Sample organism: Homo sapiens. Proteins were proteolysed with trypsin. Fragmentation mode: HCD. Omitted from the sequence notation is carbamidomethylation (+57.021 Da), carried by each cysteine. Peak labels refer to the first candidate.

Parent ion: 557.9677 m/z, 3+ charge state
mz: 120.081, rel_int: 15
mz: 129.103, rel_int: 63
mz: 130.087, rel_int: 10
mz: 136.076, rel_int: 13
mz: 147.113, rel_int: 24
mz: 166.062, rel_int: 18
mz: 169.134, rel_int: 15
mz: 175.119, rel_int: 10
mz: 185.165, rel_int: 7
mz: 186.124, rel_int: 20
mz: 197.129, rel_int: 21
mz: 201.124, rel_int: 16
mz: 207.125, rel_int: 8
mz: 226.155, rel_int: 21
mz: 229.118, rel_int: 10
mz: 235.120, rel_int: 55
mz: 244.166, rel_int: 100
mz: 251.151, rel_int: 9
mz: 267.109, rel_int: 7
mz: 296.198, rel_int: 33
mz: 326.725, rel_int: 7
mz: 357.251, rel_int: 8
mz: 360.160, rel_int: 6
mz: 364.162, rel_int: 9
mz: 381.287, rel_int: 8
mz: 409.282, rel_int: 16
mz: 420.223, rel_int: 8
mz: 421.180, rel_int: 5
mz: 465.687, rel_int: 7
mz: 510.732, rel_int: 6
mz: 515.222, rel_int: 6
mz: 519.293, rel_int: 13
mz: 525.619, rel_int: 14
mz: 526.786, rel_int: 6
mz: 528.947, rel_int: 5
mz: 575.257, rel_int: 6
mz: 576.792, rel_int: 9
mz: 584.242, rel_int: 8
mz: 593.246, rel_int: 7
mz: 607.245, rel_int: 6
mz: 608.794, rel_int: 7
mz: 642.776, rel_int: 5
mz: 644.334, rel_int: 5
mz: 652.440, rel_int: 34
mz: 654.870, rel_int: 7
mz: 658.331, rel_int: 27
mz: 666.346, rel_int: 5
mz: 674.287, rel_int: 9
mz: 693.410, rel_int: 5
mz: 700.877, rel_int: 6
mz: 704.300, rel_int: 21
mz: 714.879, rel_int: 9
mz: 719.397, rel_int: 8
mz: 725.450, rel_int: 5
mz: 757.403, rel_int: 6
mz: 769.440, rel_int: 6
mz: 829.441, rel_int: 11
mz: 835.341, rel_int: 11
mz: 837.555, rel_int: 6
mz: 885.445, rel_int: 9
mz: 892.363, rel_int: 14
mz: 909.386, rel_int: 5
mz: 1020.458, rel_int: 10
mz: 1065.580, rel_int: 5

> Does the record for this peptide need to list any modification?
The answer is no.

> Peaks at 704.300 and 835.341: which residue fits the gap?
With a residue mass of 131.040, methionine (M) matches the gap of 131.041.

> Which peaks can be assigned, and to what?
147.113 is y1 +K, 244.166 is y2 +P, 357.251 is y3 +I, 652.440 is y6 +PVV, 326.725 is y6 2+, 837.555 is y8 +GK, 654.870 is y13 2+, 719.397 is y14 2+ +E, 525.619 is y15 3+ +H, 235.120 is b2 +PH, 364.162 is b3 +E, 421.180 is b4 +G, 575.257 is b6 +PG, 704.300 is b7 +E, 835.341 is b8 +M, 892.363 is b9 +G, 1020.458 is b10 +K, 510.732 is b10 2+, 608.794 is b12 2+ +PV, 658.331 is b13 2+ +V, 129.103 is y1-H2O, 130.087 is y1-NH3, 226.155 is y2-H2O, 207.125 is a2, 169.134 is int(PV-CO), 186.124 is int(GK), 197.129 is int(PV), 267.109 is int(HE), 296.198 is int(PVV), 409.282 is int(PVVI)

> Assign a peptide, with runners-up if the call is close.
- PHEGPGEMGKPVVIPK (confidence 0.99)